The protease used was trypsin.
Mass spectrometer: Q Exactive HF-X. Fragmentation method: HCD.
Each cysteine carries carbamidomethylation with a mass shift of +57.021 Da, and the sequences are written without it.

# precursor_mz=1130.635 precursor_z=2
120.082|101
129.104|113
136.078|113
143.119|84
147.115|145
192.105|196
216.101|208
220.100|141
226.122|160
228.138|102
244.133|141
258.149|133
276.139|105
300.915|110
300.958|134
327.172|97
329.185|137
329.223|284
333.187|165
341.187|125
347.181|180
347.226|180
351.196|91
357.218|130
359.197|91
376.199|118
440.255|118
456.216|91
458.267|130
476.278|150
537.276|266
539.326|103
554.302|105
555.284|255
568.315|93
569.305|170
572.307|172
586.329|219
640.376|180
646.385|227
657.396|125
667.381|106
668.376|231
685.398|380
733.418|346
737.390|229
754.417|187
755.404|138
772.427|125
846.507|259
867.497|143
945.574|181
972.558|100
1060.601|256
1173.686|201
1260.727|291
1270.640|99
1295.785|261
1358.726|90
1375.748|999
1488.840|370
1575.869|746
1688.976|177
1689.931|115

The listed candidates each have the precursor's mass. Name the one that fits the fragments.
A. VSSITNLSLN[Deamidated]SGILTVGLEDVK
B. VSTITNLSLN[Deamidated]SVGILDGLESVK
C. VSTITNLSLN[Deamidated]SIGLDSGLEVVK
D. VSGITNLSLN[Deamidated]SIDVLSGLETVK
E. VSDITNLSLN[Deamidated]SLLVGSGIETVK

D, namely VSGITNLSLN[Deamidated]SIDVLSGLETVK. Ion matches (b and y): 1 for A, 1 for B, 1 for C, 18 for D and 5 for E.

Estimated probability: 98%
Identified fragments: 129.104 is y1-H2O, 147.115 is y1, 216.101 is int TN, 226.122 is b3-H2O, 228.138 is int NL, 244.133 is b3, 258.149 is int SGI, 329.185 is int ITN, 329.223 is y3-H2O, 357.218 is b4, 359.197 is int SGIT, 440.255 is b5-H2O, 458.267 is b5, 476.278 is y4, 554.302 is b6-H2O, 555.284 is b6-NH3, 572.307 is b6, 646.385 is y6, 667.381 is b7-H2O, 668.376 is b7-NH3, 685.398 is b7, 733.418 is y7, 754.417 is b8-H2O, 755.404 is b8-NH3, 772.427 is b8, 846.507 is y8, 867.497 is b9-H2O, 945.574 is y9, 1060.601 is y10, 1173.686 is y11, 1260.727 is y12, 1358.726 is y13-NH3, 1375.748 is y13, 1488.840 is y14, 1575.869 is y15